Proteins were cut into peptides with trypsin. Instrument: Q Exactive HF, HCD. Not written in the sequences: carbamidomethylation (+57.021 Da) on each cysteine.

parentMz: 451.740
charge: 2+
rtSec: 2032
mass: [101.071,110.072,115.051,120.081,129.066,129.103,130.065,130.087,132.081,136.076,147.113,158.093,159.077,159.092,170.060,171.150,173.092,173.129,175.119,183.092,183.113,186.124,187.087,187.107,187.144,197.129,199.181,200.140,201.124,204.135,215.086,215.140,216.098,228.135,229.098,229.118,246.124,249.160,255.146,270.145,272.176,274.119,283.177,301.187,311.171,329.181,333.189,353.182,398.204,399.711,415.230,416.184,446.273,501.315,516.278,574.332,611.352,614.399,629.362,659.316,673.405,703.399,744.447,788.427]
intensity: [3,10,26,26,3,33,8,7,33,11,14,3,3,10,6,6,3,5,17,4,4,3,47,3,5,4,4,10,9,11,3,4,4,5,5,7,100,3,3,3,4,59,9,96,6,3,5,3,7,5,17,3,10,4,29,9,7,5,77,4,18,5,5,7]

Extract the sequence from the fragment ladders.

The precursor at m/z 451.740, charge 2+, has a neutral mass of 901.465 Da.

Series: y; read from: C-terminus; start: water plus a proton (19.018):
y1 147.113: +128.095 = K
y2 204.135: +57.022 = G
y3 301.187: +97.052 = P
y4 415.230: +114.043 = N
y5 516.278: +101.048 = T
y6 629.362: +113.084 = L/I
From the last y ion up to MH+: 273.11 = perhaps C(+57.02) + L/I, or S + W (order unknown)

These singly charged ions give only part of the sequence: <gap 273.11>LTNPGK. Any L could be I.

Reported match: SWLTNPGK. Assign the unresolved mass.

273.11: SW, 273.111 by calculation
Peptide mass: 901.466 Da (calculated).

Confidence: secure
Fragment assignments: a2 = 246.124, y3 = 301.187, y6 = 629.362, b2 = 274.119, y1-H2O = 129.103, y5 = 516.278, y4 = 415.230, y1 = 147.113, y2 = 204.135, immonium W = 159.092, y3-H2O = 283.177, y6-H2O = 611.352, y4-NH3 = 398.204, y1-NH3 = 130.087, int. LTN-H2O = 311.171, y7-NH3++ = 399.711, int. LT-CO = 187.144, int. LT = 215.140, int. LT-H2O = 197.129, int. TN = 216.098, int. LTN = 329.181, y2-H2O = 186.124, y2-NH3 = 187.107